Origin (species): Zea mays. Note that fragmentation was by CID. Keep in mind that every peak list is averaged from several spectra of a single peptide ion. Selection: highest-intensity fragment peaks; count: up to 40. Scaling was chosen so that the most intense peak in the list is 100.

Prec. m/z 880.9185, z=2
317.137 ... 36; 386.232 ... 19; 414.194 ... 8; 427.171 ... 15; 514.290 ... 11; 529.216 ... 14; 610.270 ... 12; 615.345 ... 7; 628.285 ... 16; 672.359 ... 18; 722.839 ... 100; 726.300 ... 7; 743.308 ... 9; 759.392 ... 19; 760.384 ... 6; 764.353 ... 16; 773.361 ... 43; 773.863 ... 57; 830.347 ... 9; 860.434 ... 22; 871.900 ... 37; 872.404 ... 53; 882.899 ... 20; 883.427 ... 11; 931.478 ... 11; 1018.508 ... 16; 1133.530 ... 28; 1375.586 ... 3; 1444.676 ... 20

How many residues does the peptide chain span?
Residues: 18.

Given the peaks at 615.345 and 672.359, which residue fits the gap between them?
The interval measures 57.014 and matches glycine (G), residue mass 57.021.

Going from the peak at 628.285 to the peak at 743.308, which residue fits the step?
The gap comes to 115.023. The residue that fits is aspartate (D), residue mass 115.027.

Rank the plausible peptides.
SQTPDVDSATSGTQPAAK (prob. 99%)

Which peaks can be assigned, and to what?
317.137 -> b3; 386.232 -> y4; 414.194 -> b4; 427.171 -> int. PDVD; 514.290 -> y5; 529.216 -> b5; 610.270 -> b6-H2O; 615.345 -> y6; 628.285 -> b6; 672.359 -> y7; 722.839 -> y15^2; 726.300 -> b7-NH3; 743.308 -> b7; 759.392 -> y8; 760.384 -> y8 isotope; 764.353 -> y16-H2O^2; 773.361 -> y16^2; 773.863 -> y16^2 isotope; 830.347 -> b8; 860.434 -> y9; 871.900 -> precursor-H2O^2; 872.404 -> precursor-NH3^2; 931.478 -> y10; 1018.508 -> y11; 1133.530 -> y12; 1375.586 -> b14; 1444.676 -> y15